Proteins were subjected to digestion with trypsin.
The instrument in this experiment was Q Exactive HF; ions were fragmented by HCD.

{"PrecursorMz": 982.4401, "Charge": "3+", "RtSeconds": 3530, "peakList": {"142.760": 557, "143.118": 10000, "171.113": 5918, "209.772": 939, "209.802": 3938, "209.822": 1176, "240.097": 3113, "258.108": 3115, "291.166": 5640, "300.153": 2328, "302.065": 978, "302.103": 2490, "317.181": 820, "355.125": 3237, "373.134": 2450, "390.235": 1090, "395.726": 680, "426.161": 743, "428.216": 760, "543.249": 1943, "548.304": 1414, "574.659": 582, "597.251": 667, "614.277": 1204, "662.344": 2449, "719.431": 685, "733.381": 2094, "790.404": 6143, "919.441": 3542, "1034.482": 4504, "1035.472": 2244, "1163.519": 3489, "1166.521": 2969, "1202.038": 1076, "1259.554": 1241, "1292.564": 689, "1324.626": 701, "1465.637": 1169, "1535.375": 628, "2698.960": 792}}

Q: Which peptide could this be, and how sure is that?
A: {"AVEQDAPIFHADADSSQEDEGANGTVGSK": "secure"}

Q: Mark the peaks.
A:
143.118	a2
171.113	b2
240.097	int EQ-H2O
258.108	int EQ
291.166	y3
300.153	b3
355.125	int EQD-H2O
373.134	int EQD
390.235	y4
428.216	b4
548.304	y6
597.251	b6-NH3
614.277	b6
662.344	y7
733.381	y8
790.404	y9
919.441	y10
1034.482	y11
1163.519	y12
1166.521	y23++
1202.038	y24++
1259.554	y25++
1465.637	y15

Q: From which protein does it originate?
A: PTS fructose transporter subunit IIC (BSQ49_00330, A0A3Q8CXR2, Liquorilactobacillus hordei), residues 272 to 300.